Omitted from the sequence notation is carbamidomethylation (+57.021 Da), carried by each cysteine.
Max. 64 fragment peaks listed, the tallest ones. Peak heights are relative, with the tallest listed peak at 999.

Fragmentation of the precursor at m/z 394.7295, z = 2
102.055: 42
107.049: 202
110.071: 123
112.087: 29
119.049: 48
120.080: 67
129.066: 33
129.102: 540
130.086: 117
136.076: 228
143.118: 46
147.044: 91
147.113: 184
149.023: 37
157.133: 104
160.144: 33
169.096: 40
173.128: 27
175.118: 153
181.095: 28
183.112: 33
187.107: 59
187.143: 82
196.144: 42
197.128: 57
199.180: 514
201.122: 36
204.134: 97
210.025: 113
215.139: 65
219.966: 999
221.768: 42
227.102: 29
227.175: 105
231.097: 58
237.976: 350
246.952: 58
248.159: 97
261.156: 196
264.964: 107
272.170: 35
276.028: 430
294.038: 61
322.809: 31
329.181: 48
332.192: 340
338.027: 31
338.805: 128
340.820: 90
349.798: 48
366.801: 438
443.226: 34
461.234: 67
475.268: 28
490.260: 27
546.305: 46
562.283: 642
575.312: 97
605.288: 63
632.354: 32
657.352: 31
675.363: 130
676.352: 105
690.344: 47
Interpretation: LLTEAGGK, firm
Molecular formula: C34H61N9O12
Error: +0.6 ppm
Explained intensity: 38%
Order not fixed by the main ion series: none
Peak annotations:
- 102.055: imm(E)
- 129.102: y1-H2O
- 130.086: y1-NH3
- 147.113: y1
- 187.107: y2-NH3
- 199.180: a2
- 204.134: y2
- 227.175: b2
- 261.156: y3
- 329.181: y7-H2O(2+)
- 332.192: y4
- 443.226: y5-H2O
- 461.234: y5
- 562.283: y6
- 657.352: y7-H2O
- 675.363: y7

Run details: The proteins underwent trypsin digestion. Mass spectrometer: Orbitrap Fusion. These are deconvoluted peaks, so an ion of higher charge, the precursor included, can appear at its 1+ m/z.